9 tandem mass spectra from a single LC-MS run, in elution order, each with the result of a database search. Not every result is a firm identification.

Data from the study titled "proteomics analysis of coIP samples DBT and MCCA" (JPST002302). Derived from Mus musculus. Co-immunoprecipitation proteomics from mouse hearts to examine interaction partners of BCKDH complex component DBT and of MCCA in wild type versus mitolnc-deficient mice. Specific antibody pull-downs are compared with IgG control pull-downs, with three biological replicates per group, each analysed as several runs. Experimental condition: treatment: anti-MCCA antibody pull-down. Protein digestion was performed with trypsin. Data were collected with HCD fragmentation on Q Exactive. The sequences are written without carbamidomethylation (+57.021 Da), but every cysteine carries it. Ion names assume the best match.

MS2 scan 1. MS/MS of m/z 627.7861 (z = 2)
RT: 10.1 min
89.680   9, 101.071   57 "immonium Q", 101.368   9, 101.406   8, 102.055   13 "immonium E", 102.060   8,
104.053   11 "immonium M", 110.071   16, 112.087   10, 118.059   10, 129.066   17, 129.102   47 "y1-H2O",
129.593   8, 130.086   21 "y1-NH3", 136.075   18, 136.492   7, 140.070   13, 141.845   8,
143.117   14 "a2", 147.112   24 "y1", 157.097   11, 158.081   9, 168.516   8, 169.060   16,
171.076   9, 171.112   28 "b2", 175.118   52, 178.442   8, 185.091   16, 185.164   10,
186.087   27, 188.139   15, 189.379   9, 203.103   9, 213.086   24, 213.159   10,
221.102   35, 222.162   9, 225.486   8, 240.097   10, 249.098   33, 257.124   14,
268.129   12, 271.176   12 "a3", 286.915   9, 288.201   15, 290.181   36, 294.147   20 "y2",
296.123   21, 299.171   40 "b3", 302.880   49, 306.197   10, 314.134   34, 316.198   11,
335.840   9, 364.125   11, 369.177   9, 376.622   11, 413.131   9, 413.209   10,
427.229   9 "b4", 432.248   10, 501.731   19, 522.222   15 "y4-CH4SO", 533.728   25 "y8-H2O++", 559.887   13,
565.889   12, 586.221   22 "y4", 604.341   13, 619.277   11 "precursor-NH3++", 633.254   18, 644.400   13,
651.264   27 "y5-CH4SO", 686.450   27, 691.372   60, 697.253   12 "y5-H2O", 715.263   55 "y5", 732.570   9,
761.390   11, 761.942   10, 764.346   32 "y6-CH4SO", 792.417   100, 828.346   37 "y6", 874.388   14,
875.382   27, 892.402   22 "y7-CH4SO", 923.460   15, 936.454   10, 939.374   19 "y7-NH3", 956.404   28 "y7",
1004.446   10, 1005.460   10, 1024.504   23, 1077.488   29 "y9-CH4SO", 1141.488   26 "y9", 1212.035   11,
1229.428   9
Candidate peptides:
1) IGQQIEM[Dioxidation]EM[Oxidation]K	90%
Elemental formula: C50H87N13O20S2
Calculated monoisotopic mass: 1253.5632 Da
Matched intensity: 36%
Organism: Mus musculus

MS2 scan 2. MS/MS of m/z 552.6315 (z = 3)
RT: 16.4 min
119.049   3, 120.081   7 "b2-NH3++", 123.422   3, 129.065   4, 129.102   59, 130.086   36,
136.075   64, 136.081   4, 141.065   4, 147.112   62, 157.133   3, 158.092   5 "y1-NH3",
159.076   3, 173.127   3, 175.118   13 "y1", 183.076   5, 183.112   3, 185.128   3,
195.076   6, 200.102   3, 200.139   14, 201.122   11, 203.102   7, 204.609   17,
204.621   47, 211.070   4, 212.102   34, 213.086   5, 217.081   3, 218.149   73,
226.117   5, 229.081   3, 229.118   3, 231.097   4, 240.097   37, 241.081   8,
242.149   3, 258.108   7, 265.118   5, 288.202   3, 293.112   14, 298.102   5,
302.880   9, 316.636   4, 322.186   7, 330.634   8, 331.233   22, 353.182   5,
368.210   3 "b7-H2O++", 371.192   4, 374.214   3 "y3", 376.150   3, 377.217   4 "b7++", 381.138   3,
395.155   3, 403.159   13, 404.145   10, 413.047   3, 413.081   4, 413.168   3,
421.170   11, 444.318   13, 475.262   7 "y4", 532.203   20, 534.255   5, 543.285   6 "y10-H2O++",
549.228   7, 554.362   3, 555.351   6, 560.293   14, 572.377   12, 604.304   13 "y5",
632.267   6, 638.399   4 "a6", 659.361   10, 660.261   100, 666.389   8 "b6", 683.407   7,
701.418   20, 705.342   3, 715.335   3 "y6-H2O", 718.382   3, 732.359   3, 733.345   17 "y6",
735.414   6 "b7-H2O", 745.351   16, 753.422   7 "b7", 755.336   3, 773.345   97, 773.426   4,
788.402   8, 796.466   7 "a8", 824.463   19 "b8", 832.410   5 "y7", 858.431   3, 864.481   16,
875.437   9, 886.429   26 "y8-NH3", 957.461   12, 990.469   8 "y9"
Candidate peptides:
1) VREPAISAVEQ[Deamidated]TAQR	85%
Elemental formula: C69H118N22O25
Calculated monoisotopic mass: 1654.8638 Da
Matched intensity: 14%
Organism: Mus musculus

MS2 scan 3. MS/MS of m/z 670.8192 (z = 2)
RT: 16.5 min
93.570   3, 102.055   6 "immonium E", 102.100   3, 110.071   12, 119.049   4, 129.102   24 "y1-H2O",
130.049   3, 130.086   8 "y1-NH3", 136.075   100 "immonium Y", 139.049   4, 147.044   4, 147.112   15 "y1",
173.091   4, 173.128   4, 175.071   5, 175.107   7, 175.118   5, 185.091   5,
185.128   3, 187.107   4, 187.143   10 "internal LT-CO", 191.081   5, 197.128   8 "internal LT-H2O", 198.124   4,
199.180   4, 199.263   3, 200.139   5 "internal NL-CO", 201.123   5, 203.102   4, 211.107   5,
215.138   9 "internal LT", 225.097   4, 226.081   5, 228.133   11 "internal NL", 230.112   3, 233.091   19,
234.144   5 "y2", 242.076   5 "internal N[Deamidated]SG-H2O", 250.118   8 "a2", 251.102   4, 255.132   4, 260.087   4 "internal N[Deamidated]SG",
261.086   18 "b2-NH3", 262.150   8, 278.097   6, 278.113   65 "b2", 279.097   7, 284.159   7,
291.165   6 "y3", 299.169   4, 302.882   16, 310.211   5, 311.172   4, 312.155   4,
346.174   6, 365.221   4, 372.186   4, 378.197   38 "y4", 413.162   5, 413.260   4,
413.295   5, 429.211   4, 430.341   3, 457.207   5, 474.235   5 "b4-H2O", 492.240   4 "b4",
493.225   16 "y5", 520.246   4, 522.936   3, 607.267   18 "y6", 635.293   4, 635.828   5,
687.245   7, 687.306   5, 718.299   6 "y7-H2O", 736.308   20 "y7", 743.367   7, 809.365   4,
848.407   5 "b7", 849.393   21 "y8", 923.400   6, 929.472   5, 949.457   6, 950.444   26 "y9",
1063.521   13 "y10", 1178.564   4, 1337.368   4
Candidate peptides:
1) YNLTLENN[Deamidated]SGSK	99%
Elemental formula: C56H89N15O23
Calculated monoisotopic mass: 1339.6256 Da
Matched intensity: 61%
Organism: Mus musculus

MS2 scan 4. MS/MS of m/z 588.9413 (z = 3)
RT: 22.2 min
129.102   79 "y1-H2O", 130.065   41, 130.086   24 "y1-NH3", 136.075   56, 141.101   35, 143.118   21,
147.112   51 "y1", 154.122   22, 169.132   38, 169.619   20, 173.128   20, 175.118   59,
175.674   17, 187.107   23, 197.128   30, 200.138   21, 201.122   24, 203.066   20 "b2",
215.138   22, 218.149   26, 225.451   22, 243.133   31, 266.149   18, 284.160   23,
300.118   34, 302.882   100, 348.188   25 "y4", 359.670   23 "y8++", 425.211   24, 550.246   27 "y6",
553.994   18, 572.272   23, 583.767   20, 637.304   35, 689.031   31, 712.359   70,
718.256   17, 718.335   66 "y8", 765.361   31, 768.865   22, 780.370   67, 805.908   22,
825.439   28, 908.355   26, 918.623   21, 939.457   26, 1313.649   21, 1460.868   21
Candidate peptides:
1) DSVNLTWTEPASDGGSK at M+1	90%
Elemental formula: C74H114N20O30
Calculated monoisotopic mass: 1762.8010 Da
Matched intensity: 20%
Organism: Mus musculus

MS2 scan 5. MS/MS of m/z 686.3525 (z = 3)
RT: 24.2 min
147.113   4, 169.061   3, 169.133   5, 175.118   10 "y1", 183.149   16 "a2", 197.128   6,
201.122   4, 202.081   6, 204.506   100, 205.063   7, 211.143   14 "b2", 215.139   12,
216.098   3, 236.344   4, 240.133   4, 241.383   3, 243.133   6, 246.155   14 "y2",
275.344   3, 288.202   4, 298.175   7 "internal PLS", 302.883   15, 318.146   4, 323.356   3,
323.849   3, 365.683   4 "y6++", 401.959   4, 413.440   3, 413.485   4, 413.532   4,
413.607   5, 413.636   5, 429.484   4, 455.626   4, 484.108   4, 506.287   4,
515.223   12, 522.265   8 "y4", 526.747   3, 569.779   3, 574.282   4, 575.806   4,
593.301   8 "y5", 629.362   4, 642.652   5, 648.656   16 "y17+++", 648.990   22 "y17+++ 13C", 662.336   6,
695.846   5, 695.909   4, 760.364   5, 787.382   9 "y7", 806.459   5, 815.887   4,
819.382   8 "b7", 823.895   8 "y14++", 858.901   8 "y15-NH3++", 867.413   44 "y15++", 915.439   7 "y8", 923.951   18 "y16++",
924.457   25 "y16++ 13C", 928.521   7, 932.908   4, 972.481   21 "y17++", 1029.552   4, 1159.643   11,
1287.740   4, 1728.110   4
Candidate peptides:
1) IPLSQEEIPLQGHAFEAR, carrying a sodium ion in place of a proton (+21.982 Da) at an undetermined site	90%
Organism: Mus musculus

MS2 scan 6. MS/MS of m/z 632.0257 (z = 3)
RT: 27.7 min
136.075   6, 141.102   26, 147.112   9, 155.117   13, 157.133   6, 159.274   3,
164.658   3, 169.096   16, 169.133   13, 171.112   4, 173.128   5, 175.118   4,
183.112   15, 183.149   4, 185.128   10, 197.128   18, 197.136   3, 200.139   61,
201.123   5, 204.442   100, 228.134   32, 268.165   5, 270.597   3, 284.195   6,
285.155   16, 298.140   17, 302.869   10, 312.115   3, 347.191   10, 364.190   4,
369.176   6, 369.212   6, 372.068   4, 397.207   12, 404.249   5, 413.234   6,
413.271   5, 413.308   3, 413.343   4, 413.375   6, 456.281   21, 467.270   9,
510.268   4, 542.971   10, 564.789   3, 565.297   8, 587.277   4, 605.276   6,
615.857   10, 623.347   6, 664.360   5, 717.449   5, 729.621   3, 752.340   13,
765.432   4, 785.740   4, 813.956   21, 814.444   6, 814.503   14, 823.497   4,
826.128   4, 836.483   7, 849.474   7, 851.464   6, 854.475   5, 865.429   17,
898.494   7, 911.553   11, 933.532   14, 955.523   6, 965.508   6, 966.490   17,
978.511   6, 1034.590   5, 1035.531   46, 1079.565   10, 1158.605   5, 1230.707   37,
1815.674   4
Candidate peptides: none found

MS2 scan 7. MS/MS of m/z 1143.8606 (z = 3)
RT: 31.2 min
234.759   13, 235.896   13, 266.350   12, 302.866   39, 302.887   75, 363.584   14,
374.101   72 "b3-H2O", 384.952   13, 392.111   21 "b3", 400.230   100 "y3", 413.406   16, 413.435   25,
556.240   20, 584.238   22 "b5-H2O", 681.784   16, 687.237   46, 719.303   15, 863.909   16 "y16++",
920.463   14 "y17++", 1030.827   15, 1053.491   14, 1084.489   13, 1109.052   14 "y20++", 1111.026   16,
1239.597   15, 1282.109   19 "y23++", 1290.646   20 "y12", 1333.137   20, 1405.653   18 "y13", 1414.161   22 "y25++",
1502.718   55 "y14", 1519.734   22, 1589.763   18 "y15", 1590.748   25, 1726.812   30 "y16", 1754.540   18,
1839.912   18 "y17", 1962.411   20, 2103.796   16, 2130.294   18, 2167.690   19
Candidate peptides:
1) EDM[Oxidation]PLYTSVCYTIIHSPDGSGTFIVNDPQR at M+1	90%
Elemental formula: C149H226N38O51S2
Calculated monoisotopic mass: 3427.5701 Da
Matched intensity: 46%
Organism: Mus musculus

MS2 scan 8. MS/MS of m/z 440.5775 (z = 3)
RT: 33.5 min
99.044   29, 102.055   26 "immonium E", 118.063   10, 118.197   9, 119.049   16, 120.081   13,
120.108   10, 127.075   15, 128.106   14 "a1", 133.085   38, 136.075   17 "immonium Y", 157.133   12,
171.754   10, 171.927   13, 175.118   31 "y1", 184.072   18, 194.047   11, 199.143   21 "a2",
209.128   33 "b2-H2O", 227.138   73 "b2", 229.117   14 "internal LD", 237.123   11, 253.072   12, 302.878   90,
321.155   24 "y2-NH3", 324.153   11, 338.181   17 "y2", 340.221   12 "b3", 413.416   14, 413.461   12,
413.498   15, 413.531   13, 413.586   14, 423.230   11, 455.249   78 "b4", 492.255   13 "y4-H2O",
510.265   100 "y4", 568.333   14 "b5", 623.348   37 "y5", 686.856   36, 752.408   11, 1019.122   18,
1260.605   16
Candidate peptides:
1) [Acetyl]-LALDLEIATYR	60%
2) [Acetyl]-LALDIEIATYR	30%

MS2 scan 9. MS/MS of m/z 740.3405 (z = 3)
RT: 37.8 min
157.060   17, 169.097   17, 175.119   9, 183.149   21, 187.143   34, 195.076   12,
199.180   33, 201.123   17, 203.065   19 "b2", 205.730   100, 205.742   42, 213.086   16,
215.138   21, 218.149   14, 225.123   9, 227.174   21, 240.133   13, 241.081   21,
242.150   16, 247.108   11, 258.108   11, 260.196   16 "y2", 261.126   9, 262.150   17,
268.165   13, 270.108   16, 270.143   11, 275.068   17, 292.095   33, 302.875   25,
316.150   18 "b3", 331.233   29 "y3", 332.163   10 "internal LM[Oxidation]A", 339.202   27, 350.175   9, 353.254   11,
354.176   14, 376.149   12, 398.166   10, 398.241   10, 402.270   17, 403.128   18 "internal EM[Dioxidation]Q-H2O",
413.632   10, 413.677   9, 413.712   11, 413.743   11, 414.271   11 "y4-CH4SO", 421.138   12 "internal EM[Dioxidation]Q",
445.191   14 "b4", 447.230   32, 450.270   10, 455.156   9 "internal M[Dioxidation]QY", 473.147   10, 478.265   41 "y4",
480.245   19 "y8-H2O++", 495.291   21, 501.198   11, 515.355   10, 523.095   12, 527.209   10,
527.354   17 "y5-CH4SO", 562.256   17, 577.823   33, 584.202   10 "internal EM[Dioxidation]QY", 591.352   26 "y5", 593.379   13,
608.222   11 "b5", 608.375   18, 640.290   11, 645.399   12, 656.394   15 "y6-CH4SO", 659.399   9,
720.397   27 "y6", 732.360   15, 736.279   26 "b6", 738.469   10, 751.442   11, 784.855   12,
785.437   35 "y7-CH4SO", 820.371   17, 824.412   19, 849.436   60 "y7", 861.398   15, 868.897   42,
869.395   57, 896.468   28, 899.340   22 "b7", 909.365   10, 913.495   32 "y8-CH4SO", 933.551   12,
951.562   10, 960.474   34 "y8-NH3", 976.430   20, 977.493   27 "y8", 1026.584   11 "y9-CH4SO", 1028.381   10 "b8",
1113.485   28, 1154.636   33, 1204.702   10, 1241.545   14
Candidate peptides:
1) SDLEM[Dioxidation]QYETLQEELM[Oxidation]ALK	90%
Elemental formula: C93H151N21O37S2
Calculated monoisotopic mass: 2218.0021 Da
Matched intensity: 30%
Organism: Homo sapiens